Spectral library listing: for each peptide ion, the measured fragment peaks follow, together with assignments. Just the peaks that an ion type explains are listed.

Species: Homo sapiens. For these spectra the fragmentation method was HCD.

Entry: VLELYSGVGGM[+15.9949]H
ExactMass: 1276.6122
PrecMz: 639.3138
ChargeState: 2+
mass_to_charge: [110.071, 136.076, 156.077, 185.165, 213.160, 215.139, 243.134, 314.207, 342.203, 353.156, 356.218, 360.134, 417.155, 509.246, 516.223, 573.247, 596.279, 642.269, 660.276, 759.342, 823.342, 872.420, 1001.467, 1047.465, 1065.473]
abundance: [4, 48, 28, 100, 87, 23, 35, 4, 55, 24, 6, 6, 48, 17, 7, 42, 45, 7, 73, 40, 67, 20, 20, 9, 32]
ion: ["immonium H", "immonium Y", "y1", "a2", "b2", "internal LE-CO", "internal LE", "a3", "b3", "y4-CH4SO", "internal LEL", "y3", "y4", "y6-CH4SO", "y5", "y6", "y7-CH4SO", "y7-H2O", "y7", "y8-CH4SO", "y8", "y9-CH4SO", "y10-CH4SO", "y10-H2O", "y10"]
Posterior probability: 99%

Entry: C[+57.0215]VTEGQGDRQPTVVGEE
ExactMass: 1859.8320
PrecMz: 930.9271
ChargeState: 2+
mass_to_charge: [102.056, 133.043, 148.061, 157.097, 159.077, 187.072, 231.098, 232.112, 259.093, 260.107, 277.103, 280.166, 286.140, 298.176, 316.114, 334.125, 343.143, 361.154, 397.245, 415.183, 433.194, 472.187, 490.197, 532.262, 566.247, 656.291, 665.296, 705.826, 714.831, 730.363, 1003.426, 1014.518, 1103.491, 1131.485, 1169.553, 1186.573, 1314.627, 1329.587, 1371.652, 1400.665, 1428.655, 1499.728, 1500.699, 1527.726, 1584.738, 1601.746]
abundance: [8, 12, 37, 10, 8, 27, 8, 100, 35, 56, 13, 8, 24, 9, 11, 24, 14, 31, 7, 7, 50, 9, 9, 7, 13, 59, 39, 28, 21, 18, 16, 11, 14, 53, 12, 33, 8, 20, 32, 25, 64, 7, 22, 21, 14, 40]
ion: ["immonium E", "a1", "y1", "internal VG", "internal EG-CO", "internal EG", "internal TE", "a2", "y2-H2O", "b2", "y2", "internal PTV-H2O", "internal VGE", "internal PTV", "y3-H2O", "y3", "b3-H2O", "b3", "internal PTVV", "y4-H2O", "y4", "b4-H2O", "b4", "y5", "b10++", "b12-H2O++", "b12++", "b13-H2O++", "b13++", "y7", "b9", "y9", "a10", "b10", "y11-NH3", "y11", "y12", "b12", "y13", "a13", "b13", "a14", "y14", "b14", "b15", "y15"]
Posterior probability: 99%